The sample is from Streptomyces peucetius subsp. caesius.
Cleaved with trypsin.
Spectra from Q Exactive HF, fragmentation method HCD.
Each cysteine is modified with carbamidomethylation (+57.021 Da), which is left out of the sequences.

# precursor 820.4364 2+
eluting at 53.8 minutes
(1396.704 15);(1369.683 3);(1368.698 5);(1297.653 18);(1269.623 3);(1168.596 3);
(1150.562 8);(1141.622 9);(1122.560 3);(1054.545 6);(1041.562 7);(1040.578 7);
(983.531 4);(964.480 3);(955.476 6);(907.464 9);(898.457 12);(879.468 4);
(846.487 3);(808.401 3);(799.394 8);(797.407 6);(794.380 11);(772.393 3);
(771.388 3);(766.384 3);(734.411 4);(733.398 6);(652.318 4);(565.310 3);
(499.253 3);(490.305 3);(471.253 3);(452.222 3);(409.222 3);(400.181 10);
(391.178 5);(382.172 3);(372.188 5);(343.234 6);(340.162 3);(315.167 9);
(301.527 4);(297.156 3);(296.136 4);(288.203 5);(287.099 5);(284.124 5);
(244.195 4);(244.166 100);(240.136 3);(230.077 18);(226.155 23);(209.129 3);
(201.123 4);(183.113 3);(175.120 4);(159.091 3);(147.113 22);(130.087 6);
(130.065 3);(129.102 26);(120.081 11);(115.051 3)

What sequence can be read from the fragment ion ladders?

The neutral mass of the precursor (m/z 820.4364, 2+) is 1638.858 Da.

Take water plus a proton (19.018) as the start and read the y series from the C-terminus:
y1 147.113: +128.095 = K
y2 244.166: +97.053 = P
y3 343.234: +99.068 = V
y4 490.305: +147.071 = F
y6 733.398: +243.093 = a gap (could be D + Q, or E + N, or G + W, in either order)
y7 846.487: +113.089 = L/I
y9 1040.578: +194.091 = a gap (could be G + H, or P + P, in either order)
y10 1141.622: +101.044 = T
From the final y ion to the full peptide (MH+): 498.24 = a gap, not read here

Reading the b ions from the N-terminus, with a proton (1.007) as the start:
b(n) 115.051: +114.044 = a gap consistent with N, or G + G
b(n) 230.077: +115.026 = D
b(n) 400.181: +170.104 = a gap (could be A + V, or G + L/I, in either order)
b(n) 499.253: +99.072 = V
b(n) 794.380: +295.127 = a gap, not read here
b(n) 907.464: +113.084 = L/I
b(n) 964.480: +57.016 = G
b(n) 1150.562: +186.082 = W
b(n) 1396.704: +246.142 = a gap (could be F + V, in either order)
The gap from the last b ion to the whole peptide (MH+, less water) is 225.15, which corresponds to a gap (could be K + P, in either order)

That gives <114.044>D<170.104>VT<194.091>LGWFVPK; these steps do not settle the rest. Any L could be I.

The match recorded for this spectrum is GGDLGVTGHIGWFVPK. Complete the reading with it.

The gap of 114.044 is GG, calculated 114.043.
The gap of 170.104 is LG, calculated 170.106.
The gap of 194.091 is GH, calculated 194.080.
Peptide mass: 1638.852 Da (calculated).

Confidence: secure, 99%
What each peak is: 115.05 b2, 120.08 immonium F, 129.10 y1-H2O, 130.09 y1-NH3, 147.11 y1, 159.09 immonium W, 183.11 VT-H2O internal, 201.12 VT internal, 226.16 y2-H2O, 230.08 b3, 244.17 y2, 296.14 TGH internal, 315.17 GVTG internal, 343.23 y3, 372.19 a5, 382.17 b5-H2O, 391.18 GWF internal, 400.18 b5, 409.22 TGHI internal, 490.31 y4, 499.25 b6, 733.40 y6, 766.38 a9, 794.38 b9, 846.49 y7, 879.47 a10, 907.46 b10, 964.48 b11, 1040.58 y9, 1141.62 y10, 1150.56 b12, 1297.65 b13, 1396.70 b14